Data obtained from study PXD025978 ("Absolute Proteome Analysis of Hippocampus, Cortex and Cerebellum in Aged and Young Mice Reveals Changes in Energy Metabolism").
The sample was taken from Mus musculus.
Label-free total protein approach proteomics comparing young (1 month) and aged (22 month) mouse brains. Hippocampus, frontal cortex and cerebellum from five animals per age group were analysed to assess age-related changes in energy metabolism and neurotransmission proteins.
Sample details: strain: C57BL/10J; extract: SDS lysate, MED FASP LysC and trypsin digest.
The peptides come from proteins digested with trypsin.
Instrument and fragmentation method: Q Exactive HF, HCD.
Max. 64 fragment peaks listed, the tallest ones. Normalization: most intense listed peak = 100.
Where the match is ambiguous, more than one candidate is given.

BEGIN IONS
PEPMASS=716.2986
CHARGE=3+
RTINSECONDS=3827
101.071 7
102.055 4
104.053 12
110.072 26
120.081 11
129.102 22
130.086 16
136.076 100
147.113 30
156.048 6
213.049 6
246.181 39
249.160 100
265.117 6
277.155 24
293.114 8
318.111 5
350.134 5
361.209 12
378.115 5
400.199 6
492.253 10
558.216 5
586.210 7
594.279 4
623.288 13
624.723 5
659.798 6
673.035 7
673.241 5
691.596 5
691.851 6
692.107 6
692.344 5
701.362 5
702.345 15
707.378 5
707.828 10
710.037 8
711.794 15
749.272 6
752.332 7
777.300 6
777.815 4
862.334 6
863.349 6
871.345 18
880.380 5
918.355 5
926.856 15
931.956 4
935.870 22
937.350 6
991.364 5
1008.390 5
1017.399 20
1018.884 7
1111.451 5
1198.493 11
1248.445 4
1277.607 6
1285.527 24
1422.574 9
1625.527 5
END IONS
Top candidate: IYEGMMHSSCQQEMMDVK (almost certain, 99%)
PTMs: none
Precursor error: +3.6 ppm
Neutral mass: 2145.874 Da
Order taken from the database: G4-M6, C10-Q12
Fragment assignments: 249.160 is a2 | 136.076 is imm(Y) | 246.181 is y2 | 147.113 is y1 | 110.072 is imm(H) | 277.155 is b2 | 1285.527 is y11 | 129.102 is y1-H2O | 935.870 is y16²⁺ | 1017.399 is y17²⁺ | 871.345 is y15²⁺ | 130.086 is y1-NH3 | 926.856 is y16-H2O²⁺ | 711.794 is y12²⁺ | 623.288 is y5 | 104.053 is imm(M) | 361.209 is y3 | 1198.493 is y10 | 492.253 is y4 | 1422.574 is y12 | 293.114 is YE internal | 752.332 is y6 | 101.071 is imm(Q) | 862.334 is y15-H2O²⁺ | 265.117 is YE-CO internal | 318.111 is EGM internal | 1008.390 is y17-H2O²⁺ | 1111.451 is y9 | 350.134 is YEG internal | 378.115 is MMD internal | 102.055 is imm(E)